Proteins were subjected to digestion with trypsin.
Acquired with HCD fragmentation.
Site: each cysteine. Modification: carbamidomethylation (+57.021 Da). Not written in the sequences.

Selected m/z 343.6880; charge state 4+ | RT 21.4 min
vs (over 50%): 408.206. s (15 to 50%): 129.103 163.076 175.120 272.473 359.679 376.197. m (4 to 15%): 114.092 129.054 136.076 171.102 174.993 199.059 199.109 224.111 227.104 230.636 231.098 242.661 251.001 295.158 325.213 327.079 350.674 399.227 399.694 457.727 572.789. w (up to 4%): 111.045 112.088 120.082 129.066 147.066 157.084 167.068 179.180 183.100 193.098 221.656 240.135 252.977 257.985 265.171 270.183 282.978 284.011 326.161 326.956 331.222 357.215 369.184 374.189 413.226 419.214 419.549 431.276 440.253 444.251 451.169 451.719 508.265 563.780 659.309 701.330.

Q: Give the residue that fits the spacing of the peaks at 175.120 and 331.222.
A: The peaks are 156.102 apart, matching arginine (R) with residue mass 156.101.

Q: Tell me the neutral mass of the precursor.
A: 1370.723 Da, obtained as 4 × (m/z − 1.00728).

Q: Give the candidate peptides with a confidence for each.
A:
1) VKELSPEEERR (confidence 99%)

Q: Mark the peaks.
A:
408.206,y6^2
272.473,y6^3
359.679,y5^2
175.120,y1
399.694,y6-NH3^2
295.158,y4^2
199.109,int(PE-CO)
227.104,int(PE)
230.636,y3^2
572.789,y9^2
350.674,y5-H2O^2
331.222,y2
701.330,y5-NH3
563.780,y9-H2O^2
451.719,y7^2
112.088,immonium R-NH3
508.265,y8^2
357.215,b3

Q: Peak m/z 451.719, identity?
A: You are looking at y7^2 at m/z 451.719, which corresponds to the last 7 residues (SPEEERR), charge 2+.

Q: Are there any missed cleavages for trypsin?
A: Count: 2. Location: after K2 and R10.

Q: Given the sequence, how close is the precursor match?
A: The deviation from the calculated m/z of 343.6861 is +5.5 ppm.

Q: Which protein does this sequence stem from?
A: Glycogenin-2 (GYG2, O15488), residues 464 to 474.